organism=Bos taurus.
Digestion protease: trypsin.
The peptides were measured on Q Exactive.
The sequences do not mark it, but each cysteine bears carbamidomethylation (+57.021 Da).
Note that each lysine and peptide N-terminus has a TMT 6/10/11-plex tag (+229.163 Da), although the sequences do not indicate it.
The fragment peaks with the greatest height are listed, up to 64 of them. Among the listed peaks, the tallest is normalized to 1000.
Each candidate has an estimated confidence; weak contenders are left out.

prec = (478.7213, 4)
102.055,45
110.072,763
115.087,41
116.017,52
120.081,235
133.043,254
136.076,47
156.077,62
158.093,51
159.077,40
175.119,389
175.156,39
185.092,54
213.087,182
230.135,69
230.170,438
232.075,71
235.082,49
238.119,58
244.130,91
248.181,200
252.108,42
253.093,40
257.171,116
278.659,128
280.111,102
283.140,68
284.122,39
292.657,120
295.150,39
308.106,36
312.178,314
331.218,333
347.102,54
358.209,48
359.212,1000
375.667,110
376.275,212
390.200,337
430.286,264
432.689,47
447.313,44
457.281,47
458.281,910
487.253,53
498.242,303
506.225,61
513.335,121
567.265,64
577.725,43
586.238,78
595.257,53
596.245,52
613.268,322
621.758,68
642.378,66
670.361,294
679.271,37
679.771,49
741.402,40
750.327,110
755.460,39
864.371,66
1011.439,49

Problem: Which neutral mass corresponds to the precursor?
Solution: 1910.856 Da, i.e. (m/z − 1.00728) × 4.

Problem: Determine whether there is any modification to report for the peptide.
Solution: Yes, namely deamidation on N10.

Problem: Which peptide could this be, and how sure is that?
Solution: EVPDACFNHN[Deamidated]GEHR
Certainty: 99%

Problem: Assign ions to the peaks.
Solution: Imm-E at 102.055 | Imm-H at 110.072 | Imm-F at 120.081 | Imm-C(cam) at 133.043 | y1-NH3 at 158.093 | y1 at 175.119 | int PD-CO at 185.092 | int PD at 213.087 | intact tag at 230.170 | int AC at 232.075 | int NH at 252.108 | int HN[Deamidated] at 253.093 | int CF-CO at 280.111 | int PDA at 284.122 | y2-NH3 at 295.150 | int CF at 308.106 | y2 at 312.178 | a1 at 331.218 | int DAC at 347.102 | b1 at 359.212 | y6++ at 375.667 | a2 at 430.286 | y7++ at 432.689 | b2 at 458.281 | y4 at 498.242 | y8++ at 506.225 | y9-NH3++ at 577.725 | y9++ at 586.238 | y5-H2O at 595.257 | y5-NH3 at 596.245 | y5 at 613.268 | y10++ at 621.758 | b4 at 670.361 | y11++ at 679.271 | y11++ isotope at 679.771 | b5 at 741.402 | y6 at 750.327 | y7 at 864.371 | y8 at 1011.439

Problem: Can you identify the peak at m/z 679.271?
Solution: The peak at m/z 679.271 is y11++: the last 11 residues (DACFNHNGEHR), charge 2+.

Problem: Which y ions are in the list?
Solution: y1, y2, y4, y5, y6, y7, y8, y9, y10 and y11.

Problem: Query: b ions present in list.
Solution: b1, b2, b4 and b5.

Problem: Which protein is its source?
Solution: Thrombospondin-1 (THBS1, Q28178), residues 594 to 607.